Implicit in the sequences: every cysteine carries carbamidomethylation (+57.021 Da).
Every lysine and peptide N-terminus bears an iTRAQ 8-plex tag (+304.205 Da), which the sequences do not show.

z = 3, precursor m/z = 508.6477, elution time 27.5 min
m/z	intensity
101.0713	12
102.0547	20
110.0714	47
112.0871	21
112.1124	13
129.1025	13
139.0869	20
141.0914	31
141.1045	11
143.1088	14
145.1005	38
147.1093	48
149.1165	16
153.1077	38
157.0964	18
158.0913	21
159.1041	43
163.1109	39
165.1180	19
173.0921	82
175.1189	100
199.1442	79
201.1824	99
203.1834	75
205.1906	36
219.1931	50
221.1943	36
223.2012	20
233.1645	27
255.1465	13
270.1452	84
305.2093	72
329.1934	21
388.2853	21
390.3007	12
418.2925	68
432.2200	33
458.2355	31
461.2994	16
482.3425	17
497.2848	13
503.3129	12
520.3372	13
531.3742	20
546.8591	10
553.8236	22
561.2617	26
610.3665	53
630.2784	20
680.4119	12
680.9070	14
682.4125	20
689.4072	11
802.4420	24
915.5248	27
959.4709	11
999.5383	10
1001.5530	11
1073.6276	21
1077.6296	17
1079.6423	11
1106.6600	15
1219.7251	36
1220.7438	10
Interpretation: ILKEQER (confidence 50%) or LLKEQER (confidence 50%)
Fragment ions (first sequence):
101.0713	12	imm Q
102.0547	20	imm E
110.0714	47	?
112.0871	21	imm R-17
112.1124	13	?
129.1025	13	?
139.0869	20	?
141.0914	31	?
141.1045	11	?
143.1088	14	?
145.1005	38	?
147.1093	48	?
149.1165	16	?
153.1077	38	?
157.0964	18	?
158.0913	21	y1-17
159.1041	43	?
163.1109	39	?
165.1180	19	?
173.0921	82	?
175.1189	100	y1
199.1442	79	?
201.1824	99	?
203.1834	75	?
205.1906	36	?
219.1931	50	?
221.1943	36	?
223.2012	20	?
233.1645	27	?
255.1465	13	?
270.1452	84	?
305.2093	72	intact tag
329.1934	21	?
388.2853	21	?
390.3007	12	a1
418.2925	68	b1
432.2200	33	y3
458.2355	31	?
461.2994	16	?
482.3425	17	b3^2
497.2848	13	y5^2
503.3129	12	?
520.3372	13	?
531.3742	20	b2
546.8591	10	b4^2
553.8236	22	y6^2
561.2617	26	y4
610.3665	53	?
630.2784	20	?
680.4119	12	?
680.9070	14	?
682.4125	20	?
689.4072	11	?
802.4420	24	?
915.5248	27	?
959.4709	11	?
999.5383	10	?
1001.5530	11	?
1073.6276	21	?
1077.6296	17	?
1079.6423	11	?
1106.6600	15	y6
1219.7251	36	?
1220.7438	10	?

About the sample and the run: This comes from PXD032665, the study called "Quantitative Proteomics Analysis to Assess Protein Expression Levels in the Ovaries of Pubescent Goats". Source organism: Capra hircus. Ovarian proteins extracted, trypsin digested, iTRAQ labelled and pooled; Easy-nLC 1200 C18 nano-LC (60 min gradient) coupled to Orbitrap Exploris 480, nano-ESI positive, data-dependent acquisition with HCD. Conditions of this sample: strain: Anhui white goat; material: ovary; itraq mix: prepubertal and pubertal ovaries. The proteins had been digested by trypsin.